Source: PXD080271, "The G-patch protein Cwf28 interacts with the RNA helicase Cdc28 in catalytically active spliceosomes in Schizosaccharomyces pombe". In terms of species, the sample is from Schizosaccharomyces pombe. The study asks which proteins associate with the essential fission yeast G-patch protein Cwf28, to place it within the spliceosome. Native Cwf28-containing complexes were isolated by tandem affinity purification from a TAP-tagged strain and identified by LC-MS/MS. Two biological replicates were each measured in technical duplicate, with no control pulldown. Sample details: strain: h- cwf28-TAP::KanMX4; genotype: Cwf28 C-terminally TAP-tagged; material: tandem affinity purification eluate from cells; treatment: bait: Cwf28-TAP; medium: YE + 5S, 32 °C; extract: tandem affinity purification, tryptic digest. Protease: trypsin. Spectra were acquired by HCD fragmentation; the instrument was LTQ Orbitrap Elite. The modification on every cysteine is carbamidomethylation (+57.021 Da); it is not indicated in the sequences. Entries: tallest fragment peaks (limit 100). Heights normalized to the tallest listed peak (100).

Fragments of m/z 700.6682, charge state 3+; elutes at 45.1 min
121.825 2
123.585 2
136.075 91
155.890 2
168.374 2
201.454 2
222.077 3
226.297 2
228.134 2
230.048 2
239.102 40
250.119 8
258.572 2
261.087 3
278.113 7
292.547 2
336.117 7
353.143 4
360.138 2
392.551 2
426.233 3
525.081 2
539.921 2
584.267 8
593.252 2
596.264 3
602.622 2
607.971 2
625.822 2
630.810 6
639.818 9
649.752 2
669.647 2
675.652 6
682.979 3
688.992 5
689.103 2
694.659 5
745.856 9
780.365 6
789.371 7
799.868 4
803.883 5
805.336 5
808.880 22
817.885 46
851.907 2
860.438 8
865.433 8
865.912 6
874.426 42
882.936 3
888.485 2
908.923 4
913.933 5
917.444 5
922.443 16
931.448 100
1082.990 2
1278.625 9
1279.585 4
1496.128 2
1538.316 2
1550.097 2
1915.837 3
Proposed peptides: {"ETEVHEKPSQLPDSGLNYG": "90%"}
Mods: none
Calculated mass: 2098.9807 Da
Bonds covered: 8 of 18
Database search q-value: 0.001
Protein match: Pre-mRNA-splicing factor cwf28 (cwf28, O43031)
Protein positions: 76-94
Neutral mass: 2098.983 Da
Peptide ends: one end was not made by the enzyme
Stretches of unproven order: E1-E3, V4-H5, E6-L11, P12-D13, Y18-G19
Fragment assignments: y2 (239.102), y3 (353.143), b3 (360.138), b5 (596.264), b11 (1278.625), b11++ (639.818), b13++ (745.856), b14++ (789.371), b15++ (817.885), b16++ (874.426), b17++ (931.448), y3-NH3 (336.117), y6-NH3 (593.252), y8-NH3 (805.336), y9-H2O (917.444), b11-H2O++ (630.810), b14-H2O++ (780.365), b15-H2O++ (808.880), b16-NH3++ (865.912), b17-H2O++ (922.443), parent-H2O+++ (694.659), internal LN (228.134), internal NY-CO (250.119), internal NY (278.113), internal PSQL (426.233), internal PDSGLN (584.267), immonium Y (136.075)